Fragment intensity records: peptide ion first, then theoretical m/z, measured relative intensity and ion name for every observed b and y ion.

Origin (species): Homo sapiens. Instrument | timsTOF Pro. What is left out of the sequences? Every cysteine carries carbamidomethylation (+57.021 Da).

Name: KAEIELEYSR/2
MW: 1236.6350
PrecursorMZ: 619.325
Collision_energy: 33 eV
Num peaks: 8
425.214 73 y3
442.266 60 b4
554.257 68 y4
667.341 89 y5
796.384 100 y6
909.468 58 y7
1038.510 66 y8
1109.547 41 y9

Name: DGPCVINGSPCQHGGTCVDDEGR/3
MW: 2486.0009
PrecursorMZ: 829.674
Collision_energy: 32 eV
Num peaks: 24
232.140 65 y2
361.183 39 y3
430.139 90 b4
529.208 60 b5
642.292 61 b6
690.305 52 y6
711.798 41 b13²⁺
740.309 68 b14²⁺
756.334 39 b7
768.820 42 b15²⁺
794.317 85 y14²⁺
819.343 53 b16²⁺
837.833 67 y15²⁺
850.336 23 y7
866.344 50 y16²⁺
900.388 56 b9
923.366 100 y17²⁺
979.908 82 y18²⁺
1006.406 31 b19²⁺
1029.442 39 y19²⁺
1065.427 36 y10
1109.457 55 y20²⁺
1186.494 47 y22²⁺
1202.485 20 y11

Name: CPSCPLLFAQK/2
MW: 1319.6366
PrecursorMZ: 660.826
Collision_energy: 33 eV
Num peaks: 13
258.091 70 b2
345.123 65 b3
346.208 71 y3
493.277 40 y4
505.153 35 b4
606.361 67 y5
715.290 69 b6
719.445 28 y6
816.498 100 y7
828.374 49 b7
976.528 57 y8
1046.480 11 b9
1063.560 11 y9

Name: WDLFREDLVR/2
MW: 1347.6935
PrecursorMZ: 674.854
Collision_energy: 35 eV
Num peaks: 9
302.114 7 b2
387.271 100 y3
415.198 40 b3
502.298 30 y4
631.341 34 y5
787.442 24 y6
962.437 35 b7
1075.521 14 b8
1174.589 58 b9

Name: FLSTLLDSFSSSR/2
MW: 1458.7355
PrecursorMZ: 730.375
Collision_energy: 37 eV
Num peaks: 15
261.160 57 b2
262.151 79 y2
348.192 62 b3
349.183 33 y3
436.215 79 y4
449.239 23 b4
562.324 33 b5
583.283 61 y5
670.315 87 y6
675.408 78 b6
785.342 100 y7
898.427 83 y8
1011.511 21 y9
1112.558 50 y10
1199.590 21 y11

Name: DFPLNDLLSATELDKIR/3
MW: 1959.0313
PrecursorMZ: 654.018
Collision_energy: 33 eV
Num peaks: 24
263.103 18 b2
288.203 7 y2
360.155 21 b3
416.298 27 y3
437.753 26 y7²⁺
473.272 25 y8²⁺
516.788 43 y9²⁺
531.325 81 y4
573.330 46 y10²⁺
629.872 34 y11²⁺
644.409 35 y5
687.385 27 y12²⁺
702.309 12 b6
744.407 100 y13²⁺
773.452 7 y6
800.949 50 y14²⁺
849.475 49 y15²⁺
874.499 11 y7
928.477 9 b8
945.536 22 y8
1032.568 55 y9
1145.652 14 y10
1373.763 8 y12
1487.806 12 y13

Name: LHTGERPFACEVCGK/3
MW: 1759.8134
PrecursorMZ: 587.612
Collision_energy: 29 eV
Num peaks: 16
251.150 82 b2
352.198 34 b3
364.165 36 y3
463.233 7 y4
585.280 64 b10²⁺
592.276 40 y5
612.287 32 y10²⁺
649.801 43 b11²⁺
705.319 72 y12²⁺
752.307 35 y6
755.842 100 y13²⁺
807.861 32 b14²⁺
823.344 29 y7
824.372 35 y14²⁺
970.412 26 y8
1067.465 21 y9

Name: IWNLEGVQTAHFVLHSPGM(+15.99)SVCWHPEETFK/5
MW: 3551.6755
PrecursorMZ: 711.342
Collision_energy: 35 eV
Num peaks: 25
300.171 50 b2
375.687 30 y6²⁺
395.229 14 y3
414.214 16 b3
444.217 39 y7²⁺
524.271 37 y4
527.298 23 b4
537.256 28 y8²⁺
617.271 45 y9²⁺
653.314 22 y5
666.806 24 y10²⁺
710.322 30 y11²⁺
713.362 22 b6
750.367 100 y6
812.350 14 y13²⁺
812.430 9 b7
860.877 24 y14²⁺
887.426 23 y7
904.393 33 y15²⁺
972.922 18 y16²⁺
1073.505 20 y8
1078.998 29 y18²⁺
1152.532 30 y19²⁺
1221.062 50 y20²⁺
1233.536 11 y9

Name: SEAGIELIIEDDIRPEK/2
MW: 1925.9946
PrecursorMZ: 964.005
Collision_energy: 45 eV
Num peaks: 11
458.225 54 b5
529.309 41 y4
587.267 32 b6
642.393 62 y5
700.351 81 b7
757.420 16 y6
926.519 100 b9
1001.490 55 y8
1114.574 68 y9
1227.658 38 y10
1469.785 61 y12

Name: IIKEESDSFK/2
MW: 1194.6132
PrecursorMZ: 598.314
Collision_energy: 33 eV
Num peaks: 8
294.181 100 y2
484.313 27 b4
496.240 55 y4
583.272 86 y5
613.356 70 b5
712.315 73 y6
841.357 59 y7
969.452 29 y8